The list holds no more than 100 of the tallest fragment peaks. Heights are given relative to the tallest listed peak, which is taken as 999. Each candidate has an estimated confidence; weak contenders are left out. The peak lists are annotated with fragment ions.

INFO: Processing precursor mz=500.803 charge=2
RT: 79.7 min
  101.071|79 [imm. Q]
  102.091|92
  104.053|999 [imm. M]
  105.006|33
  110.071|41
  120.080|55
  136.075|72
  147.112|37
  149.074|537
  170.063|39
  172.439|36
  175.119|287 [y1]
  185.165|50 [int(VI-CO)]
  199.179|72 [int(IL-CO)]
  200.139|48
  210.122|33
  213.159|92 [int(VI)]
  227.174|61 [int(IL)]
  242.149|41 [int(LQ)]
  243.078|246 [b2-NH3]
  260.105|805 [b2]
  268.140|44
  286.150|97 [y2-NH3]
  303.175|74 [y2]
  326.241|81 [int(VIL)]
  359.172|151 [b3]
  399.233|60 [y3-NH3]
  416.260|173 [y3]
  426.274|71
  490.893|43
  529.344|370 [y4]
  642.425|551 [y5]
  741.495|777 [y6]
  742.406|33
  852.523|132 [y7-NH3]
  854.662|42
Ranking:
1) MQVILLQR: 0.99
Modified residues: none
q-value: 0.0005
Measured neutral mass: 999.591 Da
Order not fixed by the main ion series: M1-Q2

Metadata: enzyme=trypsin. Spectra were acquired by HCD fragmentation; the instrument was Q Exactive.